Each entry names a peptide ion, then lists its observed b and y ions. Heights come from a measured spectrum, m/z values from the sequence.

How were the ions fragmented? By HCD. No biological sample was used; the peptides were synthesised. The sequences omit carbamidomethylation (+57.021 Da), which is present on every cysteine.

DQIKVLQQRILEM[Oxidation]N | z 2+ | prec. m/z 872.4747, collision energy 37
133.061 284 [y1+]
244.093 999 [b2+]
280.096 58 [y2+]
357.177 156 [b3+]
485.272 32 [b4+]
555.325 26 [b9++]
584.340 122 [b5+]
668.409 12 [b11++]
694.390 18 [y11++]
697.424 30 [b6+]
732.930 19 [b12++]
791.408 22 [y6+]
919.467 31 [y7+]
1047.525 41 [y8+]
1109.643 38 [b9+]
1160.609 79 [y9+]
1259.678 46 [y10+]
1387.773 13 [y11+]

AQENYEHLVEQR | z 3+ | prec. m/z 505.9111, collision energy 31
175.119 129 [y1+]
200.103 519 [b2+]
266.148 7 [y4++]
303.178 449 [y2+]
322.690 9 [y5++]
329.146 30 [b3+]
391.219 389 [y6++]
432.220 392 [y3+]
436.680 13 [b7++]
455.741 132 [y7++]
531.289 619 [y4+]
537.272 292 [y8++]
594.294 406 [y9++]
644.373 601 [y5+]
658.815 999 [y10++]
722.844 39 [y11++]
781.432 482 [y6+]
872.353 7 [b7+]
910.474 190 [y7+]
1073.537 71 [y8+]
1187.580 10 [y9+]

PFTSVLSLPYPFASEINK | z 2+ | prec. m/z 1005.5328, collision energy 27
147.113 13 [y1+]
245.128 127 [b2+]
261.156 69 [y2+]
346.176 224 [b3+]
374.240 35 [y3+]
433.208 131 [b4+]
503.282 41 [y4+]
532.277 203 [b5+]
590.314 76 [y5+]
645.361 215 [b6+]
661.352 48 [y6+]
732.393 134 [b7+]
808.420 10 [y7+]
845.477 68 [b8+]
905.473 262 [y8+]
942.529 9 [b9+]
1068.536 35 [y9+]
1105.593 22 [b10+]
1165.589 999 [y10+]
1278.673 139 [y11+]
1349.714 5 [b12+]
1365.705 251 [y12+]
1478.789 180 [y13+]
1577.857 26 [y14+]
1664.889 22 [y15+]
1749.910 5 [b16+]
1765.937 17 [y16+]

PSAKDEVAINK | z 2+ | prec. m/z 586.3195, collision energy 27
147.113 282 [y1+]
185.092 223 [b2+]
256.129 199 [b3+]
261.156 999 [y2+]
374.240 209 [y3+]
384.224 234 [b4+]
399.703 83 [b8++]
445.277 264 [y4+]
456.245 104 [b9++]
458.759 94 [y8++]
494.277 358 [y9++]
499.251 181 [b5+]
513.267 110 [b10++]
537.793 817 [y10++]
544.345 134 [y5+]
628.294 128 [b6+]
673.388 206 [y6+]
727.362 287 [b7+]
788.415 502 [y7+]
798.399 460 [b8+]
911.483 649 [b9+]
916.510 230 [y8+]
987.547 304 [y9+]
1025.526 181 [b10+]
1074.579 243 [y10+]

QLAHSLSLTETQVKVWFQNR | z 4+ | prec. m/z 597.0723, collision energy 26
175.119 63 [y1+]
225.627 9 [b4++]
242.150 63 [b2+]
282.648 10 [y4++]
289.162 20 [y2+]
313.187 10 [b3+]
325.685 30 [b6++]
369.201 41 [b7++]
402.224 14 [y9+++]
417.220 110 [y3+]
435.907 38 [y10+++]
450.246 15 [b4+]
476.267 21 [b9++]
489.269 88 [y7++]
512.604 72 [y12+++]
537.278 42 [b5+]
538.804 174 [y8++]
540.788 56 [b10++]
550.298 43 [y13+++]
564.289 161 [y4+]
591.312 106 [b11++]
602.833 156 [y9++]
650.362 53 [b6+]
653.357 699 [y10++]
715.380 82 [y18+++]
717.878 535 [y11++]
737.394 137 [b7+]
750.368 239 [y5+]
753.074 72 [y19+++]
768.402 999 [y12++]
824.944 160 [y13++]
849.437 182 [y6+]
868.460 407 [y14++]
925.002 23 [y15++]
968.518 32 [y16++]
977.532 68 [y7+]
1076.600 22 [y8+]
1080.568 47 [b10+]

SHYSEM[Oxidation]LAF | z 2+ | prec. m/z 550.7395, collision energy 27
166.086 999 [y1+]
225.098 37 [b2+]
237.123 230 [y2+]
376.139 481 [b6++]
388.162 49 [b3+]
432.681 306 [b7++]
468.200 107 [b8++]
475.194 27 [b4+]
604.236 85 [b5+]
751.272 793 [b6+]
864.356 679 [b7+]
935.393 346 [b8+]

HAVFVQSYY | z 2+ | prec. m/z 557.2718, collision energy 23
182.081 877 [y1+]
209.103 37 [b2+]
277.658 35 [b5++]
308.172 61 [b3+]
341.687 311 [b6++]
345.145 536 [y2+]
385.203 420 [b7++]
432.177 168 [y3+]
455.240 155 [b4+]
466.735 33 [b8++]
554.309 393 [b5+]
560.235 73 [y4+]
659.304 12 [y5+]
682.367 633 [b6+]
769.399 999 [b7+]
806.372 4 [y6+]
932.462 569 [b8+]

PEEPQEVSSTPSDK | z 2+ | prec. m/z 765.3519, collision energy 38
147.113 99 [y1+]
227.103 999 [b2+]
262.140 165 [y2+]
349.172 125 [y3+]
356.145 503 [b3+]
446.225 960 [y4+]
453.198 29 [b4+]
547.272 144 [y5+]
581.257 87 [b5+]
587.783 71 [y11++]
634.304 141 [y6+]
710.299 72 [b6+]
721.336 373 [y7+]
809.368 21 [b7+]
820.405 190 [y8+]
949.447 145 [y9+]
1077.506 44 [y10+]
1174.559 269 [y11+]
1303.601 26 [y12+]
1432.644 15 [y13+]

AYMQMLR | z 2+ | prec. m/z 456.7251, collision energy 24
175.119 70 [y1+]
235.108 325 [b2+]
288.203 69 [y2+]
339.675 175 [y5++]
366.148 23 [b3+]
419.243 176 [y3+]
421.207 68 [y6++]
494.207 16 [b4+]
547.302 419 [y4+]
625.247 9 [b5+]
678.343 999 [y5+]
841.406 46 [y6+]